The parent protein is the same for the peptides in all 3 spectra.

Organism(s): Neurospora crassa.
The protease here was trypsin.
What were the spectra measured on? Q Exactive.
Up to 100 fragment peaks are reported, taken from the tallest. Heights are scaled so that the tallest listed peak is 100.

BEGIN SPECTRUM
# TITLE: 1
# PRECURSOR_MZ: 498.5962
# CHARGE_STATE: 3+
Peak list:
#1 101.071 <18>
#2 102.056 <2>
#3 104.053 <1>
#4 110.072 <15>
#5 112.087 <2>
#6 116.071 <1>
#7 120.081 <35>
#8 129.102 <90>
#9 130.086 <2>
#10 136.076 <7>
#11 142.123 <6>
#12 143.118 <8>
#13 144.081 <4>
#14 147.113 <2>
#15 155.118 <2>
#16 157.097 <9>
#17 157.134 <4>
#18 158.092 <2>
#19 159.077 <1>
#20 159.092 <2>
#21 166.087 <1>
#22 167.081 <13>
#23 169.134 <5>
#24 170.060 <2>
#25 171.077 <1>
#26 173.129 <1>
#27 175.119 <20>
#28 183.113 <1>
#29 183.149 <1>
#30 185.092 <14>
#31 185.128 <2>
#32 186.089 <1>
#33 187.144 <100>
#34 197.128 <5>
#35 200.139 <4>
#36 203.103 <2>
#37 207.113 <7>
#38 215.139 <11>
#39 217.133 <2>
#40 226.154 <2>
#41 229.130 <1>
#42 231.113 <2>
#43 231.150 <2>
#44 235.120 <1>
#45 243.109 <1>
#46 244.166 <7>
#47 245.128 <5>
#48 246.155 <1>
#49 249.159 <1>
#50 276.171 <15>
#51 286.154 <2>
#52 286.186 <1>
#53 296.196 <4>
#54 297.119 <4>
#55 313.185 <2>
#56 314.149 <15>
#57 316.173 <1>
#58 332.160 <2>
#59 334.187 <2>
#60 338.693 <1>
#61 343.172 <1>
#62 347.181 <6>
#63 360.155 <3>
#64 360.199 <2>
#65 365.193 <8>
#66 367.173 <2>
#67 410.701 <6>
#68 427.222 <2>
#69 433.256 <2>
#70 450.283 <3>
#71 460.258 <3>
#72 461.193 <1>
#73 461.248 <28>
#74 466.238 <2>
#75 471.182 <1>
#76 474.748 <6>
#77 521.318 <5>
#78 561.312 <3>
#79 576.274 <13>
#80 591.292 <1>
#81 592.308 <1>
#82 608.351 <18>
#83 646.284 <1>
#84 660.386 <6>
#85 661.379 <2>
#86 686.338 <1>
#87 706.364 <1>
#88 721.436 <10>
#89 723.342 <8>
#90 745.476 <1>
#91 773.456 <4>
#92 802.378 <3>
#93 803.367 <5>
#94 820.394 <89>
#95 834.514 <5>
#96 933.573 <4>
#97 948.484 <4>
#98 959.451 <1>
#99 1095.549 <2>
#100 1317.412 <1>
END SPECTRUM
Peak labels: 175.12 y1 | 246.16 y2 | 360.20 y3 | 461.25 y4 | 576.27 y5 | 723.34 y6 | 820.39 y7 | 410.70 y7++ | 948.48 y8 | 474.75 y8++ | 1095.55 y9 | 427.22 y11+++ | 215.14 b2 | 158.09 y1-NH3 | 229.13 y2-NH3 | 343.17 y3-NH3 | 802.38 y7-H2O | 803.37 y7-NH3 | 466.24 y8-NH3++ | 197.13 b2-H2O | 187.14 a2 | 157.10 PS-CO internal | 167.08 PS-H2O internal | 185.09 PS internal | 186.09 NA internal | 217.13 PF-CO internal | 226.15 KP internal | 245.13 PF internal | 276.17 FK internal | 314.15 PSF-H2O internal | 332.16 PSF internal | 360.16 PFD internal | 460.26 PSFK internal | 646.28 PFDTNA internal | 112.09 immonium R-NH3 | 120.08 immonium F
Proposed peptide: TLPSFKPFDTNAR
ID confidence: 99%

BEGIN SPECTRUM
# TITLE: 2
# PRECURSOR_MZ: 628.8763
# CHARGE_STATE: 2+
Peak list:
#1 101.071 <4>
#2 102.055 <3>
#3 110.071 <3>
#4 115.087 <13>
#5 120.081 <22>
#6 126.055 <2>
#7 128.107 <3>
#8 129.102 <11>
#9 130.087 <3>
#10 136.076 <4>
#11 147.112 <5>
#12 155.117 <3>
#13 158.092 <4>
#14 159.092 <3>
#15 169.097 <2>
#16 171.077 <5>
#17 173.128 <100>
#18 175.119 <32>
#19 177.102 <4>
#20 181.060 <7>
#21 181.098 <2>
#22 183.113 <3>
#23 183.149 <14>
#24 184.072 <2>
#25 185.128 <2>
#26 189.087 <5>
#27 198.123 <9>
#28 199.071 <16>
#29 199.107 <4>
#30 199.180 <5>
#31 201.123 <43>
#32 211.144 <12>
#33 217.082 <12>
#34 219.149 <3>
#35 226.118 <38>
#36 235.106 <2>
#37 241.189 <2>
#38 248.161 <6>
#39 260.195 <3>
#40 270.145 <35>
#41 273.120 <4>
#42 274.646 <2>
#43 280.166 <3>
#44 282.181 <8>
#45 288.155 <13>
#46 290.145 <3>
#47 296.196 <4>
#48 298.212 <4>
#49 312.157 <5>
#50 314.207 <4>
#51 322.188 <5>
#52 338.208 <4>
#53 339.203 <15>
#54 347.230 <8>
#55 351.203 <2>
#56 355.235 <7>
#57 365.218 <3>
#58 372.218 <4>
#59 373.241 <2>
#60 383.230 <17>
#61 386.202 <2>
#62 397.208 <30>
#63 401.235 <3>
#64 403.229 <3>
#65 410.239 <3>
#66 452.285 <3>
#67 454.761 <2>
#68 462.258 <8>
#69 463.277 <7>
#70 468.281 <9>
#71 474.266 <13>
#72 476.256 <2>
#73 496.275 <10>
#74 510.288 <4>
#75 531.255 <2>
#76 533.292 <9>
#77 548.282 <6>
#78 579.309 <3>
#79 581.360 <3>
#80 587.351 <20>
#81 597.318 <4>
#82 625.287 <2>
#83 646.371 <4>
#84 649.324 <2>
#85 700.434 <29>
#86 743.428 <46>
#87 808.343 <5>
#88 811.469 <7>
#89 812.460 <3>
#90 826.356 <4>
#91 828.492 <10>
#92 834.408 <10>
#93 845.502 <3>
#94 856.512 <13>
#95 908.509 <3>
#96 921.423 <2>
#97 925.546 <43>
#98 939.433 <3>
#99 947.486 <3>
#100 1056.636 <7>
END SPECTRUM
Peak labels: 147.11 y1 | 248.16 y2 | 347.23 y3 | 462.26 y4 | 533.29 y5 | 646.37 y6 | 743.43 y7 | 372.22 y7++ | 856.51 y8 | 1056.64 y10 | 201.12 b2 | 288.16 b3 | 401.24 b4 | 129.10 y1-H2O | 130.09 y1-NH3 | 183.11 b2-H2O | 270.15 b3-H2O | 383.23 b4-H2O | 173.13 a2 | 373.24 a4 | 282.18 PLA internal | 296.20 ISI-H2O internal | 314.21 ISI internal | 397.21 PLAD internal | 496.28 PLADV internal
Proposed peptide: SISILPLADVTK
ID confidence: 99%

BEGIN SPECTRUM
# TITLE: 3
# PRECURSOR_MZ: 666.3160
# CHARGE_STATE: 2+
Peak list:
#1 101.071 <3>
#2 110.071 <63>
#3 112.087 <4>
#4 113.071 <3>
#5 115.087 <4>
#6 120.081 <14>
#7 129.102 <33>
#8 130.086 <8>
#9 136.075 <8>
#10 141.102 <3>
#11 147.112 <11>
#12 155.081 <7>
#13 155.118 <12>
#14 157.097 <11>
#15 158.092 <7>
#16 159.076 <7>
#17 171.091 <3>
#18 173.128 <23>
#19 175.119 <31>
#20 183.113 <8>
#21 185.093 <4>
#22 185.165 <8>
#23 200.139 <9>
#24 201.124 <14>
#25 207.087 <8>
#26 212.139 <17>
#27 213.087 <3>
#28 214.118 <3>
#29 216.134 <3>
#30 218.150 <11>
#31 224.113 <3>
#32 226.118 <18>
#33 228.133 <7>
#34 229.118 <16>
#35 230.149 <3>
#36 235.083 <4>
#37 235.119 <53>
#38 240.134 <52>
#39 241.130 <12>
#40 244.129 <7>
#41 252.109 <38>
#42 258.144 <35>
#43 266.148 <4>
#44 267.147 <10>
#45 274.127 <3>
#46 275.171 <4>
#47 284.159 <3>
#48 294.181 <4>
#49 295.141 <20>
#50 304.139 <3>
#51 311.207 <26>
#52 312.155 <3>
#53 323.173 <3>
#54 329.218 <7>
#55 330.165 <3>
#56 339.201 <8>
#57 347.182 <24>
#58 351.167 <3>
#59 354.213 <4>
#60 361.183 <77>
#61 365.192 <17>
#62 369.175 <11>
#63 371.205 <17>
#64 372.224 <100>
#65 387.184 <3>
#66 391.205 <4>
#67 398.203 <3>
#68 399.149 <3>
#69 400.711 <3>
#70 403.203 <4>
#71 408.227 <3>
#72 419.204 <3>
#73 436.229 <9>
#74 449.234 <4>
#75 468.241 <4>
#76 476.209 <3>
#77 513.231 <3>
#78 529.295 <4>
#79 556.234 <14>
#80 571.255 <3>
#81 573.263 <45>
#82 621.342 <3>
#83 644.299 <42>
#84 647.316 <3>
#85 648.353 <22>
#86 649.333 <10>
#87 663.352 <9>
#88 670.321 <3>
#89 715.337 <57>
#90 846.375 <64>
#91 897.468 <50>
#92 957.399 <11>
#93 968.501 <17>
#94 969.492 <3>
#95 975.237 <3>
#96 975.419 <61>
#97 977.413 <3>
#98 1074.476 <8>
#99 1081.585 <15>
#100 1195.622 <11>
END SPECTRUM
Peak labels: 175.12 y1 | 361.18 y3 | 476.21 y4 | 573.26 y5 | 644.30 y6 | 715.34 y7 | 846.38 y8 | 975.42 y9 | 157.10 b2 | 258.14 b3 | 158.09 y1-NH3 | 556.23 y5-NH3 | 240.13 b3-H2O | 339.20 b4-H2O | 468.24 b5-H2O | 670.32 b7-H2O | 129.10 a2 | 230.15 a3 | 312.16 TVE-H2O internal | 330.17 TVE internal | 387.18 GTVE internal | 399.15 PDGE internal | 112.09 immonium R-NH3
Proposed peptide: VGTVEMAAPDGER
ID confidence: 99%

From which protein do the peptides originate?
DNA-directed RNA polymerase subunit (NCU01638, F5HFM2).